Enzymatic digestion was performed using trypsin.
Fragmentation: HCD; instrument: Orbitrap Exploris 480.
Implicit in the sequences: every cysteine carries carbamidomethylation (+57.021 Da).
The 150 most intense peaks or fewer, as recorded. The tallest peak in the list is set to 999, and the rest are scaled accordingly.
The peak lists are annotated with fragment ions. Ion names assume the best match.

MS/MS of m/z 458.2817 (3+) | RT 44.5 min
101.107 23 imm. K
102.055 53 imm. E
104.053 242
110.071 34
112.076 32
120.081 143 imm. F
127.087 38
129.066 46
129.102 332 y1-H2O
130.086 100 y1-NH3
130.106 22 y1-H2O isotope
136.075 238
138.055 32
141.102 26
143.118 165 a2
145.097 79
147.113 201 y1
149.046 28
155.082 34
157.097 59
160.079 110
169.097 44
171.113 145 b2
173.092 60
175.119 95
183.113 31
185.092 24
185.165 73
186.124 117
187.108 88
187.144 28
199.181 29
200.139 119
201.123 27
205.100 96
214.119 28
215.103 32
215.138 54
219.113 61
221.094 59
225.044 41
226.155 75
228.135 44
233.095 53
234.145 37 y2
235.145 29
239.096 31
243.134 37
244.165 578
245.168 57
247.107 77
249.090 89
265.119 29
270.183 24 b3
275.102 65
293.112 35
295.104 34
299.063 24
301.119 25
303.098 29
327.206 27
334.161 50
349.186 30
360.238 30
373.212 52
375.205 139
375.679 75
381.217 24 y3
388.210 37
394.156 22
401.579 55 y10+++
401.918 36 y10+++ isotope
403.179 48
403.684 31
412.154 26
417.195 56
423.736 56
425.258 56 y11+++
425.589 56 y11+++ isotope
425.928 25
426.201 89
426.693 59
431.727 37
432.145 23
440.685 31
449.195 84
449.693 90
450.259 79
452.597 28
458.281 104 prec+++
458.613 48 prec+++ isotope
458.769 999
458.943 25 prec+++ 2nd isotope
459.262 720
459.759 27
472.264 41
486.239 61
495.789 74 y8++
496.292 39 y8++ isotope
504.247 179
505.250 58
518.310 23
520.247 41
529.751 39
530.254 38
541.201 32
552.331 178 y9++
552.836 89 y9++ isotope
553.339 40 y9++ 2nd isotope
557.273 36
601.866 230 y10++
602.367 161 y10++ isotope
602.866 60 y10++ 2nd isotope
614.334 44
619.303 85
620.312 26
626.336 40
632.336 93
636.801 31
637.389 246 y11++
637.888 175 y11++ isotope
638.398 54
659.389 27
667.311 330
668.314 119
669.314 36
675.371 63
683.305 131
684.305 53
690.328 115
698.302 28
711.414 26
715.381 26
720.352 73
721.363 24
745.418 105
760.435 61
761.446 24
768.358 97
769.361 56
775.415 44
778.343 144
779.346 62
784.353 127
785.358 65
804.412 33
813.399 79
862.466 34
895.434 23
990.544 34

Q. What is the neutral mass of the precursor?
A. With 1.00728 as the proton mass, (m/z − 1.00728) × 3 = 1371.823 Da.

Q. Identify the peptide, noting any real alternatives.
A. VAVIKRPVEFSK (0.99)
Probably co-isolated: M(ox)TYEMPK/2 at m/z 458.20, with y2 244.165, b2 249.090, y3 375.205, b3 412.154, y4 504.247, y5 667.311, y6 768.358